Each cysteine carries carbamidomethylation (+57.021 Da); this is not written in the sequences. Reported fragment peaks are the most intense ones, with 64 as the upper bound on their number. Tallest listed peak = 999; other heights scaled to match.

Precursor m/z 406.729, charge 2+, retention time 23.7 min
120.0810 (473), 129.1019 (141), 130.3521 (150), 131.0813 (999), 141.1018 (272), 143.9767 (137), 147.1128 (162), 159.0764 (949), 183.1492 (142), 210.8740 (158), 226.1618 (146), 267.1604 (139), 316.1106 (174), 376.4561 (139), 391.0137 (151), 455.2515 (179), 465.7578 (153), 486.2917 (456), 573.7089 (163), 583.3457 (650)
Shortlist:
1. SAAPPLEK: firm
Mods: none | Molecular formula: C36H61N9O12 | Backbone bonds with an ion: 4 of 7 | Protein: SH3 domain-containing protein (KXV57_007035, A0A9P8ST15) | Protein's organism: Aspergillus fumigatus | Stretches of unproven order: S1-A2, P5-E7
Interpreted peaks: y1 at 147.1128 | y4 at 486.2917 | y5 at 583.3457 | b2 at 159.0764 | y1-H2O at 129.1019 | a2 at 131.0813

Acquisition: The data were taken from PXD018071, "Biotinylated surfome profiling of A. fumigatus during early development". Species sampled: Aspergillus fumigatus CEA10. Sample conditions: strain: CEA10; extract: SDS buffer extract. Proteins were cut into peptides with trypsin. Mass spectrometer: Q Exactive HF.